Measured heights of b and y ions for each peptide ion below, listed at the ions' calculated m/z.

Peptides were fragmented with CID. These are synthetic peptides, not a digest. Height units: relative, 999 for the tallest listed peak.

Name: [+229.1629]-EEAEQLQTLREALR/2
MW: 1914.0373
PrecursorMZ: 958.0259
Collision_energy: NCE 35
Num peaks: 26
359.240 175 y3
488.283 283 y4
559.292 162 b3
614.362 135 y10^2+
644.384 40 y5
678.883 27 y11^2+
688.335 472 b4
714.402 580 y12^2+
757.468 40 y6
778.923 783 y13^2+
814.428 149 b12^2+
816.394 189 b5
858.516 230 y7
870.970 513 b13^2+
929.478 999 b6
986.574 67 y8
1057.536 81 b7
1099.658 54 y9
1158.584 54 b8
1227.717 324 y10
1271.668 40 b9
1356.759 108 y11
1427.769 108 b10
1556.812 203 b11
1627.849 27 b12
1740.933 270 b13

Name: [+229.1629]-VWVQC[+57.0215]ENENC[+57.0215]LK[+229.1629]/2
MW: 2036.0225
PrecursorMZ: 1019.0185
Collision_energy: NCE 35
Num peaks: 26
329.239 490 b1
376.276 450 y1
489.360 220 y2
515.318 999 b2
614.386 849 b3
648.300 20 y8^2+
649.390 340 y3
712.329 30 y9^2+
742.445 719 b4
761.863 30 y10^2+
763.433 699 y4
854.903 70 y11^2+
892.476 270 y5
902.476 310 b5
1006.519 310 y6
1031.518 300 b6
1135.562 380 y7
1145.561 260 b7
1274.604 500 b8
1295.592 899 y8
1388.647 250 b9
1423.651 809 y9
1522.719 709 y10
1548.677 170 b10
1661.761 250 b11
1708.798 859 y11

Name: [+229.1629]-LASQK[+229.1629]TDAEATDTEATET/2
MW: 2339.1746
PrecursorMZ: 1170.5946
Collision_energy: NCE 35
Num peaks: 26
414.291 40 b2
501.323 20 b3
629.382 60 b4
701.901 210 b9^2+
737.419 80 b10^2+
787.943 80 b11^2+
845.457 999 b12^2+
895.980 190 b13^2+
920.437 20 y15^2+
938.395 40 y9
960.502 809 b14^2+
986.640 110 b5
996.020 669 b15^2+
1046.544 370 b16^2+
1067.438 20 y10
1087.688 40 b6
1111.065 649 b17^2+
1138.475 210 y11
1202.714 410 b7
1273.752 70 b8
1402.794 110 b9
1473.831 70 b10
1574.879 30 b11
1689.906 70 b12
1790.954 20 b13
1926.898 10 y16

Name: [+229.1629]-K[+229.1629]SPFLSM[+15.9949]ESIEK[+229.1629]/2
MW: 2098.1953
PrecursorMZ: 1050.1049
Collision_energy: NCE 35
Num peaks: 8
376.276 999 y1
587.428 999 b1
674.460 999 b2
705.434 500 y4
1031.665 999 b5
1425.750 500 y10
1512.782 999 y11
1723.934 500 b11

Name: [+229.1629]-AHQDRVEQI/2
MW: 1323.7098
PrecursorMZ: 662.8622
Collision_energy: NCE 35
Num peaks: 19
301.207 90 b1
341.180 10 b4^2+
389.203 20 y3
419.230 170 b5^2+
438.266 50 b2
444.233 10 y7^2+
468.764 110 b6^2+
488.271 30 y4
512.762 90 y8^2+
533.286 589 b7^2+
566.325 90 b3
597.315 460 b8^2+
644.373 999 y5
681.352 450 b4
759.400 40 y6
837.453 40 b5
887.458 60 y7
1024.517 190 y8
1065.564 40 b7

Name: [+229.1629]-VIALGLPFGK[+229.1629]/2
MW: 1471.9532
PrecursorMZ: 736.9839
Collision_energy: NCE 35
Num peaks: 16
329.239 140 b1
376.276 30 y1
433.297 70 y2
442.323 160 b2
513.360 260 b3
580.366 30 y3
626.444 280 b4
677.418 999 y4
683.465 380 b5
790.502 120 y5
796.549 569 b6
847.524 410 y6
960.608 200 y7
1031.645 230 y8
1040.671 30 b8
1144.729 220 y9